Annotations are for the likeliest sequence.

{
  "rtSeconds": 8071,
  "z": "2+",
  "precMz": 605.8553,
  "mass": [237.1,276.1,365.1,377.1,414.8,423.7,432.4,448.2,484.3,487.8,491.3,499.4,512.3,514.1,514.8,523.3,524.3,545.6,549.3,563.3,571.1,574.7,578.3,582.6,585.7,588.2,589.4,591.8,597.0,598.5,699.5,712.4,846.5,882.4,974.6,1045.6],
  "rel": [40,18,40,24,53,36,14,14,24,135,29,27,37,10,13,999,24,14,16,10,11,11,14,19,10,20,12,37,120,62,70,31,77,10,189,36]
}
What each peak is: 974.6 -> b7 | 597.0 -> parent-18^2 | 846.5 -> b6 | 699.5 -> b5 | 598.5 -> b4 | 365.1 -> y3 | 237.1 -> y2 | 512.3 -> y4 | 1045.6 -> b8 | 712.4 -> y6 | 499.4 -> b3
Putative IDs:
1) (tmt)-LGVVTFQAF, 99%
Molecular formula: C56[13C]4H92N11[15N]O14; Calculated monoisotopic mass: 1209.6960 Da; Precursor error: -0.0 ppm; Share of listed intensity explained: 32%; Cleavages seen: 6 of 8; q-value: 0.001; Protein match: Alpha-actinin-1 (ACTN1, P12814); Species: Homo sapiens

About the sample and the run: The material is from Homo sapiens. Conditions of this sample: fraction: 2. Proteolysis: trypsin. Instrument and fragmentation method: Orbitrap Fusion Lumos, CID. Expect fragment mass errors of up to 0.5 m/z.